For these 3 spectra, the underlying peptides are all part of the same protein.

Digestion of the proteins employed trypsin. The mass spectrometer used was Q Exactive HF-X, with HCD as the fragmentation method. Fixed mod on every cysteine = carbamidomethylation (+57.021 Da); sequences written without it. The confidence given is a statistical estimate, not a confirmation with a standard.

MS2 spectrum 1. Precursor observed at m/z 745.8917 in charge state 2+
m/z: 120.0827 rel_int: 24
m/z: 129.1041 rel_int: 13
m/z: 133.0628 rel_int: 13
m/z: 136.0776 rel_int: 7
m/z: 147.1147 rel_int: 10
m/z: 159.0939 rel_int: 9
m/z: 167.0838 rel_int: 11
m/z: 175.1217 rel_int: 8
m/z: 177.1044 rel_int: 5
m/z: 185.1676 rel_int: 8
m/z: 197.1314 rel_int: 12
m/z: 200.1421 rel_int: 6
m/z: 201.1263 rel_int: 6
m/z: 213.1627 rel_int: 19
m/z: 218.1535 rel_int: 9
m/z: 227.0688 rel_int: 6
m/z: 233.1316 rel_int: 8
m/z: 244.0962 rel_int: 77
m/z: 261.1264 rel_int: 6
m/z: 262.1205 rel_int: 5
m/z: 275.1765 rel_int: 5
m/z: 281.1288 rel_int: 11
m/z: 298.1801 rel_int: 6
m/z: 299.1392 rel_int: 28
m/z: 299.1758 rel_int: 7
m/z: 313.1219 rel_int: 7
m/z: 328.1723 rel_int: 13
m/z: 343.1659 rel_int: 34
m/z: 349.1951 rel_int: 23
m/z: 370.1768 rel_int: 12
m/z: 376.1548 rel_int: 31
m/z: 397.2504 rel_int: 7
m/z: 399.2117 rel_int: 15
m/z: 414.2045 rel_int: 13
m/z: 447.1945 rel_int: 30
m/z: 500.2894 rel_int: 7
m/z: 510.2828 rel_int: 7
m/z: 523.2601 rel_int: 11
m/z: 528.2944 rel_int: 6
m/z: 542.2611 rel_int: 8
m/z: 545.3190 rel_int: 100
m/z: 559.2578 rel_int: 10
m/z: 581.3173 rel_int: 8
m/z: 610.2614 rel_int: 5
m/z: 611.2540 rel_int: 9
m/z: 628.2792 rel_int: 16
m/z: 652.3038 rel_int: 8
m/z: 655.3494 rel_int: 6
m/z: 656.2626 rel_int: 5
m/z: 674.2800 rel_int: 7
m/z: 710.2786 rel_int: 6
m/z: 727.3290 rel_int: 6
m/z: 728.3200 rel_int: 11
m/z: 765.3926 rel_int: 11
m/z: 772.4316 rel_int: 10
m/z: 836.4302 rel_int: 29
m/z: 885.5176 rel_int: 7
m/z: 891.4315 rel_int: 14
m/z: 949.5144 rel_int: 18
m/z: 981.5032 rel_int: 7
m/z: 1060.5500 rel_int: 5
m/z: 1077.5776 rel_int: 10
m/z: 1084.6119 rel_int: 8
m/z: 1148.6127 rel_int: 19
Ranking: {"DQVAQIALETM(ox)AGK": "99%"}
Matched peaks:
- 129.1041: y1-H2O
- 147.1147: y1
- 227.0688: b2-NH3
- 244.0962: b2
- 275.1765: y3
- 299.1758: internal-QVA
- 343.1659: b3
- 414.2045: b4
- 523.2601: y5
- 542.2611: b5
- 652.3038: y6
- 655.3494: b6
- 765.3926: y7
- 772.4316: y8-CH4SO
- 836.4302: y8
- 885.5176: y9-CH4SO
- 949.5144: y9
- 1060.5500: y10-NH3
- 1077.5776: y10
- 1084.6119: y11-CH4SO
- 1148.6127: y11

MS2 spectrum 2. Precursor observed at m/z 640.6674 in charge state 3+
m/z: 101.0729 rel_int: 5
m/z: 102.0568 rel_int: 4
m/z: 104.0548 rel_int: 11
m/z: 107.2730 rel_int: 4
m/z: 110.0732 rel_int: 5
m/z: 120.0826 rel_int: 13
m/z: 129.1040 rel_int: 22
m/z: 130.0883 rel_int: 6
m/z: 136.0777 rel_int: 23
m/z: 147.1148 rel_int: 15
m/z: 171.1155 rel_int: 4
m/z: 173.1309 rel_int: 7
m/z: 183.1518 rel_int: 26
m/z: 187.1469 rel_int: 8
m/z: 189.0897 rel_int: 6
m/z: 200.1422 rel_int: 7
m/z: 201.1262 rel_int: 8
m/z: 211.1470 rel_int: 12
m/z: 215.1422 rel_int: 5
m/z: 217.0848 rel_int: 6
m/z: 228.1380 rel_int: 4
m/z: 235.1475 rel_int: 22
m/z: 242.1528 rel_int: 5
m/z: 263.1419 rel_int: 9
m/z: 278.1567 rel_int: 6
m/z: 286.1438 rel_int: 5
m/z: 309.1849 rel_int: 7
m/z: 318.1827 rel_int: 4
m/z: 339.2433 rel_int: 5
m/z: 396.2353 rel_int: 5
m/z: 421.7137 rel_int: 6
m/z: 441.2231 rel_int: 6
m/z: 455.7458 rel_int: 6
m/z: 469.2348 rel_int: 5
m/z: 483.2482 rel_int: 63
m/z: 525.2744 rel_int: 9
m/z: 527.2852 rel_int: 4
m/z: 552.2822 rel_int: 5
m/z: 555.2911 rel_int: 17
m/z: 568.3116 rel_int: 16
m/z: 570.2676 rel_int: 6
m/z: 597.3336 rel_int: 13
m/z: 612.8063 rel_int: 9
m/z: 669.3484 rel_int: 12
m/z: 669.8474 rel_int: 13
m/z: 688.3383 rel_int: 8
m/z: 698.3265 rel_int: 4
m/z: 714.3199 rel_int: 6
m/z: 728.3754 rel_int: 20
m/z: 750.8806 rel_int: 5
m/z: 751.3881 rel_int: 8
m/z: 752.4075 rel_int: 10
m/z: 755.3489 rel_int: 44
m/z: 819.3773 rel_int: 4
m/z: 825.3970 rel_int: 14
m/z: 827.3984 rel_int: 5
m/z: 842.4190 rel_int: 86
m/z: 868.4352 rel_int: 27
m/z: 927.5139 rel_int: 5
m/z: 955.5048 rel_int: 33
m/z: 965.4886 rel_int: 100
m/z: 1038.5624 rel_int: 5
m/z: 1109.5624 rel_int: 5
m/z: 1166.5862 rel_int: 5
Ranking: {"KPIEEMNIPLGQEYMK": "99%"}
Matched peaks:
- 101.0729: Q immonium
- 102.0568: E immonium
- 104.0548: M immonium
- 129.1040: y1-H2O
- 130.0883: y1-NH3
- 136.0777: Y immonium
- 147.1148: y1
- 171.1155: internal-LG
- 183.1518: internal-PI-CO
- 200.1422: internal-NI-CO
- 211.1470: internal-PI
- 228.1380: internal-NI
- 278.1567: y2
- 339.2433: b3
- 421.7137: b7++
- 441.2231: y3
- 469.2348: internal-PIEE
- 483.2482: y8++
- 525.2744: internal-PLGQE
- 570.2676: y4
- 597.3336: b5
- 688.3383: internal-PLGQEY
- 698.3265: y5
- 714.3199: internal-PIEEMN
- 728.3754: b6
- 755.3489: y6
- 825.3970: b7-NH3
- 842.4190: b7
- 868.4352: y7
- 927.5139: a8
- 955.5048: b8
- 965.4886: y8

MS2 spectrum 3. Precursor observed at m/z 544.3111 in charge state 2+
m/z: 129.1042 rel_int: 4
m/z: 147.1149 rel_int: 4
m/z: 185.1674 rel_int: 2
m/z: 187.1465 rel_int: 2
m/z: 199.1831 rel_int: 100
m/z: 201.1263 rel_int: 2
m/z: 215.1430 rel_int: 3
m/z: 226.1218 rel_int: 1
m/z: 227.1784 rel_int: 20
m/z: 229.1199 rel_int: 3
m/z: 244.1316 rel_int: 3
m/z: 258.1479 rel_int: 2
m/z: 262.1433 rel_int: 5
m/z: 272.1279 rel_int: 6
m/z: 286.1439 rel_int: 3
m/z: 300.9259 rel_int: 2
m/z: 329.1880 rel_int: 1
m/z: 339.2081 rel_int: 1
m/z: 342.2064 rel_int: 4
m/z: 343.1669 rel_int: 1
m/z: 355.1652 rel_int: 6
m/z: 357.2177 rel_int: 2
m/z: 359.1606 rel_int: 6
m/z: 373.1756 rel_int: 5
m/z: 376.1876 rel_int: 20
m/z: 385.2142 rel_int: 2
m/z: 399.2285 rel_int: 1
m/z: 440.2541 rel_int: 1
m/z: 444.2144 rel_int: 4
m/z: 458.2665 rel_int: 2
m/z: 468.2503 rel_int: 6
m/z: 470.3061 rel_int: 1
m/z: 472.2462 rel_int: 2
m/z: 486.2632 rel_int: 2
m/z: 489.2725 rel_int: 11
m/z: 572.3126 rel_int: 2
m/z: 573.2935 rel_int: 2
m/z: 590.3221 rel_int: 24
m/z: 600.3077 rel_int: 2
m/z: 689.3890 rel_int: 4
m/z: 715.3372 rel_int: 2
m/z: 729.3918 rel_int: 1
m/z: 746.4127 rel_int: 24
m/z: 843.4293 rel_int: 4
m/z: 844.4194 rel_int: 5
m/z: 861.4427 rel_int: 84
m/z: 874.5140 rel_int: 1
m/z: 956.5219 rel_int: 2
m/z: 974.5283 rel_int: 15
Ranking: {"IIDGVTLNDK": "99%"}
Matched peaks:
- 129.1042: y1-H2O
- 147.1149: y1
- 187.1465: internal-TL-CO
- 199.1831: a2
- 201.1263: internal-VT
- 215.1430: internal-TL
- 227.1784: b2
- 229.1199: internal-ID
- 244.1316: y2-H2O
- 258.1479: internal-GVT
- 262.1433: y2
- 272.1279: internal-DGV
- 286.1439: internal-IDG
- 329.1880: internal-TLN
- 342.2064: b3
- 343.1669: internal-LND
- 359.1606: y3-NH3
- 373.1756: internal-DGVT
- 376.1876: y3
- 385.2142: internal-IDGV
- 399.2285: b4
- 444.2144: internal-TLND
- 472.2462: y4-NH3
- 489.2725: y4
- 572.3126: y5-H2O
- 573.2935: y5-NH3
- 590.3221: y5
- 689.3890: y6
- 729.3918: y7-NH3
- 746.4127: y7
- 843.4293: y8-H2O
- 844.4194: y8-NH3
- 861.4427: y8
- 956.5219: y9-H2O
- 974.5283: y9

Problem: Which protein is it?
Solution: Probable endonuclease 4 (nfo, A0A2R8A0M5, Carnobacterium divergens).

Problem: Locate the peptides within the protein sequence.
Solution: KPIEEMNIPLGQEYMK (44-59), DQVAQIALETMAGK (137-150), IIDGVTLNDK (164-173).

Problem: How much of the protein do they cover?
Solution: Sequence coverage is 13% (40 of 300 residues).